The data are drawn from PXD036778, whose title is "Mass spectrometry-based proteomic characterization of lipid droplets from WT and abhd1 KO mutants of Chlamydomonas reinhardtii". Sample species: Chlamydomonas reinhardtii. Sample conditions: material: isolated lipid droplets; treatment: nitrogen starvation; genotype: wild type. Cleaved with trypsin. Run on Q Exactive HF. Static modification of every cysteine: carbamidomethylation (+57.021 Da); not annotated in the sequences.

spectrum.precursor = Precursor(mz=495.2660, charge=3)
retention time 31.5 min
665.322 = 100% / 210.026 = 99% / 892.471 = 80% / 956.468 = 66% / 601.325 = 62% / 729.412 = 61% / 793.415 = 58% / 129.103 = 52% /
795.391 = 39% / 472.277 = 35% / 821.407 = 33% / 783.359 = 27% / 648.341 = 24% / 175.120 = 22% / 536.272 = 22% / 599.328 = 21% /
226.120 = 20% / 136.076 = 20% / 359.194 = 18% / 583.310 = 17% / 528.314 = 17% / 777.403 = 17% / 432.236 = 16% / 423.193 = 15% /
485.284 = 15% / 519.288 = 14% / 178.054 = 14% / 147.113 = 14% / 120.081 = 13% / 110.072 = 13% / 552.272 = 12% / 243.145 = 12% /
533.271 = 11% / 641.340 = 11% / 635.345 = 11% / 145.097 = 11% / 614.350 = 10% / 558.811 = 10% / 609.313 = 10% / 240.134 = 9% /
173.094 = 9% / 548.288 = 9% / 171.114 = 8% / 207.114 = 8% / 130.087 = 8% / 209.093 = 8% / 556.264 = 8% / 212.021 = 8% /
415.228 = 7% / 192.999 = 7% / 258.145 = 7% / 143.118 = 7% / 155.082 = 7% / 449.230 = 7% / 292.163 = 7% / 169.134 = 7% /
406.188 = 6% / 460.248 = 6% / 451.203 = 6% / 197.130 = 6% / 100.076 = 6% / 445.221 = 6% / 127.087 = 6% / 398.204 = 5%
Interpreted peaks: {"y1 +K": 147.11, "y3 +M[Oxidation]E": 423.19, "y4 +I": 536.27, "y5 +E": 665.32, "y6 +K": 793.42, "y7 +Y": 956.47, "y9^2 +KL": 599.33, "b2 +AT": 173.09, "b4 +NK": 415.23, "b5 +L": 528.31, "y1-H2O": 129.10, "y1-NH3": 130.09, "y2-H2O": 258.15, "y3-CH4SO": 359.19, "y4-CH4SO": 472.28, "y6-CH4SO": 729.41, "b2-H2O": 155.08, "b4-NH3": 398.20, "a2": 145.10, "Imm-Y": 136.08}
Best hit: ATNKLYKEIM[Oxidation]EK - near certain
Chemical formula: C65H110N16O21S; Monoisotopic mass: 1482.7752 Da; Intensity explained: 43%; Source protein: Putative NADH:ubiquinone oxidoreductase 12.5 kDa subunit (CHLRE_07g333900v5, Q6V504); Residues: 55-66; Organism: Chlamydomonas reinhardtii; Precursor neutral mass: 1482.776 Da